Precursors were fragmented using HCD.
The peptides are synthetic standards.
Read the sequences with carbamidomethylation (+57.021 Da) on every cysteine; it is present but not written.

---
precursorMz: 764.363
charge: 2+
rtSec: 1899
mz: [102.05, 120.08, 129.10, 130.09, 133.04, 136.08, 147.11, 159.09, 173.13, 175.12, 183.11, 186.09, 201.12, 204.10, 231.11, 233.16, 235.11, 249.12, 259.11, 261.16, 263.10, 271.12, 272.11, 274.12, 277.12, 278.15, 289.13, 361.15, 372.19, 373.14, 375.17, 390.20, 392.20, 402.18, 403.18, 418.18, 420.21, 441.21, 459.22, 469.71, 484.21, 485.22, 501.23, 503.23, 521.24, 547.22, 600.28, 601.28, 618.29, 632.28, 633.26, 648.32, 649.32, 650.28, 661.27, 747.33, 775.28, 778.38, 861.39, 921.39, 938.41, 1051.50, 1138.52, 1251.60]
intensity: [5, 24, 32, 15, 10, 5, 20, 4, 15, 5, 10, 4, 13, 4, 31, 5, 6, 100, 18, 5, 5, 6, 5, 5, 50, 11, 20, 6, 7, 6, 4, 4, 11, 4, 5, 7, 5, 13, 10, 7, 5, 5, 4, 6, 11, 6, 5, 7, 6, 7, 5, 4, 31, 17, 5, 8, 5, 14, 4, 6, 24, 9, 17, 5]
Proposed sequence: EFLSICKEENMK
Certainty: confident
Chemical formula: C65H106N16O22S2
Calculated monoisotopic mass: 1526.7109 Da
Intensity explained: 73%
Bond coverage: 10 of 11
Measured neutral mass: 1526.711 Da
Order taken from the database: E1-F2
Explained peaks: 102.05 = a1 | 120.08 = immonium F | 129.10 = y1-H2O | 130.09 = y1-NH3 | 133.04 = immonium C(cam) | 147.11 = y1 | 173.13 = internal-LS-CO | 183.11 = internal-LS-H2O | 201.12 = internal-LS | 233.16 = internal-FL-CO | 249.12 = a2 | 259.11 = b2-H2O | 261.16 = internal-FL | 274.12 = internal-IC | 277.12 = b2 | 278.15 = y2 | 289.13 = internal-CK | 361.15 = internal-SIC | 372.19 = b3-H2O | 373.14 = internal-EEN | 375.17 = y3-NH3 | 390.20 = b3 | 392.20 = y3 | 418.18 = internal-CKE | 459.22 = b4-H2O | 469.71 = y7^2 | 501.23 = internal-KEEN | 503.23 = y4-H2O | 521.24 = y4 | 632.28 = y5-H2O | 650.28 = y5 | 778.38 = y6 | 921.39 = y7-NH3 | 938.41 = y7 | 1051.50 = y8 | 1138.52 = y9 | 1251.60 = y10